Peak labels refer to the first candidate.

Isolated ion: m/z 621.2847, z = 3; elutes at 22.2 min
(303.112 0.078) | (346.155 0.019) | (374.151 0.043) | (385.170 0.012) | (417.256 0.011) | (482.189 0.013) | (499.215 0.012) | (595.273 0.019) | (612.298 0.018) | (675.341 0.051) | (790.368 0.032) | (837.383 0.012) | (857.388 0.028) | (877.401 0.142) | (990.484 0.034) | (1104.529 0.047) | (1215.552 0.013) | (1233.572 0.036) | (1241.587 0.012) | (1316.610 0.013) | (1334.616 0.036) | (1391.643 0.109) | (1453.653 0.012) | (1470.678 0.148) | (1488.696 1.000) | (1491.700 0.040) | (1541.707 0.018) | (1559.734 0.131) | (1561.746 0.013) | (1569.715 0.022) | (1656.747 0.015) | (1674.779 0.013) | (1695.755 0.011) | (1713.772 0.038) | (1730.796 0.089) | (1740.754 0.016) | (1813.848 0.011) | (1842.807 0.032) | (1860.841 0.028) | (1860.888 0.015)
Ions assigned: 417.256 -> y3 | 675.341 -> y5 | 790.368 -> y6 | 877.401 -> y7 | 990.484 -> y8 | 1104.529 -> y9 | 1233.572 -> y10 | 1334.616 -> y11 | 1391.643 -> y12 | 1488.696 -> y13 | 1559.734 -> y14 | 837.383 -> y15^2+ | 1730.796 -> y16 | 303.112 -> b3 | 374.151 -> b4 | 1215.552 -> y10-H2O | 1316.610 -> y11-H2O | 1470.678 -> y13-H2O | 1541.707 -> y14-H2O | 1656.747 -> y15-NH3 | 1713.772 -> y16-NH3 | 857.388 -> y16-NH3^2+ | 346.155 -> a4 | 385.170 -> int PGTE | 499.215 -> int PGTEN | 612.298 -> int PGTENL
Possible identities:
  MGNAPGTENLSDEEKNR	99%
Modifications: none
Elemental formula: C73H120N24O31S
Share of listed intensity explained: 90%
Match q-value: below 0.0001
Observed mass: 1860.832 Da
Residues whose order the peaks leave open: K15-R17

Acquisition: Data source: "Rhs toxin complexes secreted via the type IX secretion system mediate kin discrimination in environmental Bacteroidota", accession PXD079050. Sampled organism(s): Chryseobacterium nematophagum. The sample: material: culture supernatant (secreted proteins); time: overnight culture; extract: TCA precipitation. Protease: trypsin. Spectrometer: timsTOF HT.